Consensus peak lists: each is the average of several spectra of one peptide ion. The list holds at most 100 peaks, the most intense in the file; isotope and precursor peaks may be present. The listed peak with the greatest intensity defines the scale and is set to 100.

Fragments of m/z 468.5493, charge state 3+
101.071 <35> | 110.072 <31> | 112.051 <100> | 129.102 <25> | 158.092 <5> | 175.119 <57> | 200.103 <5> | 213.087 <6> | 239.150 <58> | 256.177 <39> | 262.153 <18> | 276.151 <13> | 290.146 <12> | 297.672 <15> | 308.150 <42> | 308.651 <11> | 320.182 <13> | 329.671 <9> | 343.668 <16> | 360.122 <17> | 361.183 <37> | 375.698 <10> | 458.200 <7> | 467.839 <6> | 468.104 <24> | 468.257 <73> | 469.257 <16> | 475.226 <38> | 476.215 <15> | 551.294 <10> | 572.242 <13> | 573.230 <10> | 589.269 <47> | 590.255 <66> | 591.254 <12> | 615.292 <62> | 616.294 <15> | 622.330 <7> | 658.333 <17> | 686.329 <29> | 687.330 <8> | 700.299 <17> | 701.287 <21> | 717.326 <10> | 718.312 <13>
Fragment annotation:
m/z 175.119: y1
m/z 290.146: y2
m/z 361.183: y3
m/z 475.226: y4
m/z 590.255: y5
m/z 718.312: y6
m/z 256.177: b2
m/z 615.292: b5
m/z 308.150: b5^2
m/z 686.329: b6
m/z 343.668: b6^2
m/z 158.092: y1-17
m/z 458.200: y4-17
m/z 572.242: y5-18
m/z 573.230: y5-17
m/z 700.299: y6-18
m/z 701.287: y6-17
m/z 239.150: b2-17
m/z 551.294: b5-64
m/z 622.330: b6-64
m/z 658.333: a6
m/z 200.103: int AQ
m/z 213.087: int PD
m/z 360.122: int PDM(ox)
m/z 101.071: Q immonium
m/z 308.651: b5^2 M+1
m/z 591.254: y5 M+1
m/z 616.294: b5 M+1
m/z 687.330: b6 M+1
Proposed sequence: VRPDM(ox)AQN(deam)NADR
P(correct): 0.65
Other candidates: VRPDM(ox)AQNN(deam)ADR - 0.35
Same sequence; the site is what is uncertain.
From protein: Antigen 43 (flu, P39180) | Position in protein: 615-626 | Organism: Escherichia coli

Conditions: Species of origin: Escherichia coli. Note that fragmentation was by HCD.